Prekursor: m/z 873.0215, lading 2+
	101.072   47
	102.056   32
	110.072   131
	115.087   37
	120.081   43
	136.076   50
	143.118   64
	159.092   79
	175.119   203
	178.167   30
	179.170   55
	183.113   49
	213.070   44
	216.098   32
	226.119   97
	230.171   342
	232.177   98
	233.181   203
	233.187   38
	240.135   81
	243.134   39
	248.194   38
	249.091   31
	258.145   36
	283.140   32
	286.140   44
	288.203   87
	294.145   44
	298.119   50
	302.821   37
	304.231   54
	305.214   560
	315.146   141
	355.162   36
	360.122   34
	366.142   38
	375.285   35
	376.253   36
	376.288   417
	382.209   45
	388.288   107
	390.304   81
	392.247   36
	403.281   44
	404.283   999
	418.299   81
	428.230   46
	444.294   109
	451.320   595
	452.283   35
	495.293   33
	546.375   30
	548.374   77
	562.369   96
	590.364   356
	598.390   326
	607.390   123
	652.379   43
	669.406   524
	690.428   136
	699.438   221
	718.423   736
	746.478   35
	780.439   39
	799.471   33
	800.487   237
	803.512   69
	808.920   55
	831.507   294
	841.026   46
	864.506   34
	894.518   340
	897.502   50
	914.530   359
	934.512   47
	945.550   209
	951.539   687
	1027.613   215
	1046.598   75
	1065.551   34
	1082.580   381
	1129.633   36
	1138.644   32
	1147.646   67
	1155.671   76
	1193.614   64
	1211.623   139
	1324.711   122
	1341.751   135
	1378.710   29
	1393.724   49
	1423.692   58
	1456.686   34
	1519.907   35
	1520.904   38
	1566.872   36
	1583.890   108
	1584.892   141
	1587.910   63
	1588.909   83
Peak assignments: y1 +K[TMTpro] at 451.320, y2 +F at 598.390, y3 +T at 699.438, y4 +T at 800.487, y5 +N at 914.530, y6 +I at 1027.613, y7 +Q at 1155.671, y8 +W at 1341.751, b1 +[TMTpro]-V at 404.283, b2 +W at 590.364, b3 +Q at 718.423, b4 +I at 831.507, b5 +N at 945.550, b6 +T at 1046.598, b7 +T at 1147.646, y5-NH3 at 897.502, y7-NH3 at 1138.644, b7-H2O at 1129.633, a1 at 376.288, a2 at 562.369, a3 at 690.428, a4 at 803.512, parent-NH3++ at 864.506, int(NT) at 216.098, int(WQ) at 315.146, int(WQI) at 428.230, immonium Q at 101.072, immonium F at 120.081, immonium W at 159.092, whole tag at 305.214
Match: [TMTpro]-VWQINTTFK[TMTpro] (confidence 99%)
Mods: a TMTpro tag on the N-terminus and a TMTpro tag on K9
Molecular formula: C70[13C]14H131N15[15N]4O20
Theoretical neutral mass: 1744.0169 Da
Error: +6.6 ppm
Explained intensity: 52%
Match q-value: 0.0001
Protein's organism: Mus musculus
Measured neutral mass: 1744.028 Da

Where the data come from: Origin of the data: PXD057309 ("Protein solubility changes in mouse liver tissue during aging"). The origin of the sample is Mus musculus. The study examines how protein solubility changes in mouse liver with age, profiling soluble and insoluble (insolubilome) protein fractions. Liver tissue fractions from mice of different ages were TMT 18-plex labelled, pooled and fractionated, so each run holds all conditions. Liver fractions run on short gels, in-gel trypsin digestion, TMT 18-plex labelling, pooled, basic pH reverse-phase offline fractionation, nano C18 acidic LC-MS/MS (90 min) in data-dependent HCD mode. Experimental condition: run type: fraction series; material: liver; fraction: 15. enzyme=trypsin. MS/MS on Orbitrap Exploris 480, fragmentation by HCD.